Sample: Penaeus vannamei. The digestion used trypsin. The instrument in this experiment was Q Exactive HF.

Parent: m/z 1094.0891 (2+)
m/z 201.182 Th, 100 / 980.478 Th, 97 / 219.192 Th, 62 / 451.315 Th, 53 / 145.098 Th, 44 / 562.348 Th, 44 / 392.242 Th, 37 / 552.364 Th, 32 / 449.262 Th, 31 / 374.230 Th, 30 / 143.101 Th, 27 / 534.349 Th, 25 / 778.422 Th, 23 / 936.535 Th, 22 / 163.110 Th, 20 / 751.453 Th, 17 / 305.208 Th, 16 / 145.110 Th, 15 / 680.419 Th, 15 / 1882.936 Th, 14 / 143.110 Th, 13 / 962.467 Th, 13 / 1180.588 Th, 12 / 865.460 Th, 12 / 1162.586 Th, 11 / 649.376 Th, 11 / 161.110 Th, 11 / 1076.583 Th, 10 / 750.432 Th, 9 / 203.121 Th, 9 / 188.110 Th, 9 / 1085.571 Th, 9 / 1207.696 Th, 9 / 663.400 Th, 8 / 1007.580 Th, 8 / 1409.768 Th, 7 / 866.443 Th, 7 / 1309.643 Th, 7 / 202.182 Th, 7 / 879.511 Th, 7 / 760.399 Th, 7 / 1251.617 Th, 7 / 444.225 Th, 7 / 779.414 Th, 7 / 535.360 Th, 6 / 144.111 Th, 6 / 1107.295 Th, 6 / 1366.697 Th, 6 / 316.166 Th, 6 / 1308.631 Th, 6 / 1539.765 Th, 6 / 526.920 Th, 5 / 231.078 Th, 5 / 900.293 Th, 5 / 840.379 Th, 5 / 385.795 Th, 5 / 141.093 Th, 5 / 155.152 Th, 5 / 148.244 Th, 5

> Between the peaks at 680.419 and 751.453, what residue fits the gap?
It works out to 71.034, which fits alanine (A) (residue mass 71.037).

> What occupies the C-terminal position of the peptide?
Lysine (K).

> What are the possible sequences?
(+304.21)-SGLSESDISAGGAAQTK(+304.21)
How sure: firm

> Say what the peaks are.
305.208 [intact tag]; 392.242 [b1]; 449.262 [b2]; 451.315 [y1]; 534.349 [a3]; 552.364 [y2]; 562.348 [b3]; 649.376 [b4]; 663.400 [y3-NH3]; 680.419 [y3]; 751.453 [y4]; 760.399 [b5-H2O]; 778.422 [b5]; 865.460 [b6]; 879.511 [y6]; 936.535 [y7]; 962.467 [b7-H2O]; 980.478 [b7]; 1007.580 [y8]; 1076.583 [y9-H2O]; 1085.571 [prec-NH3²⁺]; 1162.586 [b9-H2O]; 1180.588 [b9]; 1207.696 [y10]; 1251.617 [b10]; 1308.631 [b11]; 1309.643 [b11+i]; 1409.768 [y12]